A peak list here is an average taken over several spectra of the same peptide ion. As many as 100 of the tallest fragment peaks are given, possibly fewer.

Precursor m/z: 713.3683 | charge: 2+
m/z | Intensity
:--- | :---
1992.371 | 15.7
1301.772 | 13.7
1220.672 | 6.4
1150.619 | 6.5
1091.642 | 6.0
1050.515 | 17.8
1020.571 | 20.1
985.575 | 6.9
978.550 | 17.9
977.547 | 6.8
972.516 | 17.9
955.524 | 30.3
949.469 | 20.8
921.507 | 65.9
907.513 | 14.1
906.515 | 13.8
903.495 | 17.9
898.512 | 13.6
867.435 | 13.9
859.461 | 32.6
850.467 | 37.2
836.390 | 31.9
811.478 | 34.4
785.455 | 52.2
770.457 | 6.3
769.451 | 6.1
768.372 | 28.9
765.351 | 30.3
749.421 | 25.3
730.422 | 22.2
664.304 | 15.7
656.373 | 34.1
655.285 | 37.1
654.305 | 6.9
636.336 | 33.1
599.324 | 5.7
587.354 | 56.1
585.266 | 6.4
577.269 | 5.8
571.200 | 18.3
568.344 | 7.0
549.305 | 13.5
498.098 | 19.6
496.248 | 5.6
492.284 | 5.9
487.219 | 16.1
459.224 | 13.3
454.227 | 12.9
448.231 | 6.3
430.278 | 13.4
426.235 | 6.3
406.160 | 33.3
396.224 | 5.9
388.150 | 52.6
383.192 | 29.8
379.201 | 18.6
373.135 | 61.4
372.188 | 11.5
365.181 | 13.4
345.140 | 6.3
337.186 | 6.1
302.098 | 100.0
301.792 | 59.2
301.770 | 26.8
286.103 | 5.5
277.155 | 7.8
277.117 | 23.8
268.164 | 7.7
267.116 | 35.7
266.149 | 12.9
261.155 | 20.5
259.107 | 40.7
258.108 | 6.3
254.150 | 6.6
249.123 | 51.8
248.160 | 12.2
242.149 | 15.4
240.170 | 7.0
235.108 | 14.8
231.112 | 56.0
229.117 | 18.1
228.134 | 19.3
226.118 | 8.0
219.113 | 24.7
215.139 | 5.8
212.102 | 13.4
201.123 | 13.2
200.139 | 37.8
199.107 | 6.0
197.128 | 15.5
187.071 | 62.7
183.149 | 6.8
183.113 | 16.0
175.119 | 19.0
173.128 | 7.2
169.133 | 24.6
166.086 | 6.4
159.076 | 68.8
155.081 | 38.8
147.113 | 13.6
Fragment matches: 147.113 [y1] | 248.160 [y2] | 379.201 [y3] | 492.284 [y4] | 549.305 [y5] | 636.336 [y6] | 749.421 [y7] | 850.467 [y8] | 921.507 [y9] | 1020.571 [y10] | 277.117 [b2] | 406.160 [b3] | 903.495 [y9-H2O] | 259.107 [b2-H2O] | 388.150 [b3-H2O] | 487.219 [b4-H2O] | 249.123 [a2]
Peptide: EFEVATISGLMTK
Probability correct: 99%
Close rivals: -
Chemical formula: C63H104N14O21S
Matched intensity: 22%
Bond coverage: 11 of 12
From protein: Protein/nucleic acid deglycase 1 (hchA, P31658)
Position in protein: 91-103

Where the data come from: The sample material stems from Escherichia coli. Fragmented using HCD.